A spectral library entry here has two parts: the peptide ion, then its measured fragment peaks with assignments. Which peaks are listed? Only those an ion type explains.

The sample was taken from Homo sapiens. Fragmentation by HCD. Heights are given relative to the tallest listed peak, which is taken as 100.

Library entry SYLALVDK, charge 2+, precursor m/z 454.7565
129.103	11 y1-H2O
130.086	5 y1-NH3
136.076	24 immonium Y
147.113	10 y1
157.134	4 int. LA-CO
185.129	10 int. LA
223.108	100 a2
251.103	21 b2
262.140	20 y2
298.213	12 int. LAL
328.188	2 int. LVD
361.208	14 y3
364.186	4 b3
397.281	2 int. LALV
399.224	2 int. ALVD
474.293	11 y4
545.330	26 y5
658.414	47 y6
803.468	4 y7-H2O
Confidence: 99%

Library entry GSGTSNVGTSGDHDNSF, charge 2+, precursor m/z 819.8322
120.081	7 immonium F
184.071	3 b3-H2O
202.082	9 b3
285.118	9 b4-H2O
303.130	12 b4
372.150	8 b5-H2O
486.193	4 b6-H2O
487.176	14 b6-NH3
568.236	19 y11^2
585.264	16 b7-H2O
586.247	22 b7-NH3
603.273	12 b7
619.247	15 y5
791.290	16 y7
811.333	7 p-NH3^2
878.322	17 y8
979.384	16 y9
1018.379	17 y10-H2O
1019.381	24 y10-NH3
1036.396	100 y10
1118.423	4 y11-NH3
1135.460	24 y11
1249.494	12 y12
1336.531	16 y13
Confidence: 99%

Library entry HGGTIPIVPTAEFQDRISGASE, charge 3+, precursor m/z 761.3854
101.071	18 immonium Q
110.072	25 immonium H
120.081	50 immonium F
148.061	40 y1
217.082	19 y2-H2O
235.093	95 y2
276.135	44 int. FQ
282.151	39 b6^2
353.159	17 b4
399.189	21 int. PTAE
448.231	32 b5-H2O
466.241	100 b5
676.379	90 b7
719.364	14 y7
747.456	16 a8
754.349	31 y14^2
757.441	18 b8-H2O
775.448	100 b8
834.391	22 y8
960.497	14 b18^2
962.453	28 y9
1109.521	28 y10
1238.580	16 y11
1507.706	38 y14
Confidence: 99%

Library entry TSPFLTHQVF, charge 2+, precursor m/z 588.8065
101.071	22 immonium Q
110.072	14 immonium H
120.081	53 immonium F
161.092	94 a2
166.086	58 y1
189.087	68 b2
217.134	69 int. PF-CO
239.114	13 int. TH
245.128	46 int. PF
265.155	20 y2
266.125	17 int. HQ
358.213	11 int. PFL
367.173	17 int. THQ
466.240	14 int. THQV
480.258	19 int. LTHQ
486.254	18 y8-NH3^2
494.767	100 y8^2
530.272	23 y4
596.320	32 int. PFLTH
631.319	20 y5
724.378	44 int. PFLTHQ
726.393	18 y6-H2O
744.404	33 y6
891.473	31 y7
988.527	39 y8
Confidence: 99%